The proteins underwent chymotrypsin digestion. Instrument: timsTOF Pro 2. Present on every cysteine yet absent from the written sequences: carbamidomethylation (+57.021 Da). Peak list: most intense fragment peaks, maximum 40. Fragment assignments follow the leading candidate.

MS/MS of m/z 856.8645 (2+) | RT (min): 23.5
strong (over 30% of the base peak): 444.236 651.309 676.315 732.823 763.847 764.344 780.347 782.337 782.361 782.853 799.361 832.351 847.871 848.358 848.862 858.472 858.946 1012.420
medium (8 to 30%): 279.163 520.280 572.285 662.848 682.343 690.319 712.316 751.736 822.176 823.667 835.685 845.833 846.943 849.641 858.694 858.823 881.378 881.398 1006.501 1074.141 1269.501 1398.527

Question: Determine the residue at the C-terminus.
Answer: Methionine, M.

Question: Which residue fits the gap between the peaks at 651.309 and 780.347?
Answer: Subtraction gives 129.038, which matches the residue mass of glutamate (E) (129.043).

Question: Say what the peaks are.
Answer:
y(5): 651.31
y(6) +E: 780.35
y(7) +T: 881.38
y(8) +M: 1012.42
y(10) +QE: 1269.50
y(11) +E: 1398.53
y(12)++ +K: 763.85
y(13)++ +A: 799.36
b(5): 572.29
b(7) +EM: 832.35
b(12)++: 732.82
b(13)++ +V: 782.34
precursor-H2O++: 847.87
precursor-NH3++: 848.36
y(12)++ M+1: 764.34

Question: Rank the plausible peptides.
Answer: DAKEQEMTEMRDVM
Estimated probability: 0.99
Other contenders: none found

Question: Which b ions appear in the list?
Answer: b5, b7, b12 and b13.